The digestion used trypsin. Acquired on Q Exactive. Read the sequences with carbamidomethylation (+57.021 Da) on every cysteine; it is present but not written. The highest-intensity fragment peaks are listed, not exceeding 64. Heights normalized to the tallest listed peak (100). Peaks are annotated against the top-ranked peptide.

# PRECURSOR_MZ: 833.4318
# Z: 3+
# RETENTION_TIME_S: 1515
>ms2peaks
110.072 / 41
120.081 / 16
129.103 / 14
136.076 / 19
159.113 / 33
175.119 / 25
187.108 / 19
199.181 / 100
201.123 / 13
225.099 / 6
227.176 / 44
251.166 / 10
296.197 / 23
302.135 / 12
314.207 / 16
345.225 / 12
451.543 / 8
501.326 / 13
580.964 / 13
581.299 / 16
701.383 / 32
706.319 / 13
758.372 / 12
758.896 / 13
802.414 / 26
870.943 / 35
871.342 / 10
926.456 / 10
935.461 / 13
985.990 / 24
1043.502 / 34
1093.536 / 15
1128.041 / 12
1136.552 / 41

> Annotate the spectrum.
y1 +R = 175.119 | y3 +IG = 345.225 | y4 +R = 501.326 | y4++ = 251.166 | y12++ = 701.383 | y13++ +D = 758.896 | y14++ +S = 802.414 | y15++ +H = 870.943 | y16++ +E = 935.461 | y17++ +T = 985.990 | y18++ +D = 1043.502 | y20++ +SV = 1136.552 | b2 +LI = 227.176 | b3 +S = 314.207 | y16-H2O++ = 926.456 | y20-NH3++ = 1128.041 | b3-H2O = 296.197 | a2 = 199.181 | internal SV-CO = 159.113 | internal SV = 187.108 | internal IS = 201.123 | internal HS = 225.099 | internal SVD = 302.135 | immonium H = 110.072 | immonium Y = 136.076

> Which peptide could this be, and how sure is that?
LISVDTEHSDIYLQNGPDRIGR
Certainty: almost certain, 99%

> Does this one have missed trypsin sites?
Missed sites: 1, after R19.

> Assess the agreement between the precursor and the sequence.
Calc. m/z 833.4260, error +7.0 ppm.

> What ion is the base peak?
For m/z 199.181, the assignment is a2: the first 2 residues (LI), charge 1+, minus CO.